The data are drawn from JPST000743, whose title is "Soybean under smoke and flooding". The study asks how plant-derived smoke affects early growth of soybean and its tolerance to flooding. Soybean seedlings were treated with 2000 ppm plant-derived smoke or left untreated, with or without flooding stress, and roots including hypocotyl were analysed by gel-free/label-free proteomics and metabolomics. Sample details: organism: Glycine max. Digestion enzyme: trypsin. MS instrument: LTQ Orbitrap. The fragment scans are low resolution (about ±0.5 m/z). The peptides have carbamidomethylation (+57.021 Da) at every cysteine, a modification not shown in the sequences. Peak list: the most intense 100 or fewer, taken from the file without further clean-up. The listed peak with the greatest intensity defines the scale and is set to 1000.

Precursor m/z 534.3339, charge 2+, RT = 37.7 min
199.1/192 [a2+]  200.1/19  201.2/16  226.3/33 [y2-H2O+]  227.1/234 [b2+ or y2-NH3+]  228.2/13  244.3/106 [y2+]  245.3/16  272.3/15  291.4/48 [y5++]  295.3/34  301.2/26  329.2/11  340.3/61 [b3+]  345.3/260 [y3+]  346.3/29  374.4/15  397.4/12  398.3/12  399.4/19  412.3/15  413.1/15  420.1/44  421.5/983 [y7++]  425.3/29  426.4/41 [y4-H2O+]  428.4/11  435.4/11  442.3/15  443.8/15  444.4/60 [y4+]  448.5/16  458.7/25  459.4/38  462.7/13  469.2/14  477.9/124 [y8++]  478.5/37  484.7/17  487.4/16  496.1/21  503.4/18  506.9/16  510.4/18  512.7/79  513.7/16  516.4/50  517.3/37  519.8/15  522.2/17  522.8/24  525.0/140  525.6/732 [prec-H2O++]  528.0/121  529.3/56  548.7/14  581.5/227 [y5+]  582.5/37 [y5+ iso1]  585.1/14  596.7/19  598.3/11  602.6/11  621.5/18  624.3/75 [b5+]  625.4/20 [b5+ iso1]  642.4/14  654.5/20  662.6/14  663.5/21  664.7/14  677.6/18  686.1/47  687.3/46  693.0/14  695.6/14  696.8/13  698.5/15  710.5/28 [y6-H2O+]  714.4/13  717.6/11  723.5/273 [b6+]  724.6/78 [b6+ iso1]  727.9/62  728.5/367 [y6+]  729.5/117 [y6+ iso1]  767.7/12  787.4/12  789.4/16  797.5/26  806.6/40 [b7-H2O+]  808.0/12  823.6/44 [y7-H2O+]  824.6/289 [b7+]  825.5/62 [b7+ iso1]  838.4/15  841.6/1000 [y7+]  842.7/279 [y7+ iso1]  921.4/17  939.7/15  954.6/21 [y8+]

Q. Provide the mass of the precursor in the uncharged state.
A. The m/z less the proton mass (1.00728), all multiplied by 2, is 1066.653 Da.

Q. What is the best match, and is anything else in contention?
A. LILFHVTPK
Reliability: 99%

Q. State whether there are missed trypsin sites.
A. No, none.

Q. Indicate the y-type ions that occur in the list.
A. y2, y3, y4, y5, y6, y7 and y8.

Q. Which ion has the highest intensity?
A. m/z: 841.6 | Ion: y7+ | Description: the last 7 residues (LFHVTPK), charge 1+

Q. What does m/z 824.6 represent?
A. m/z 824.6 represents b7+, namely the first 7 residues (LILFHVT), charge 1+.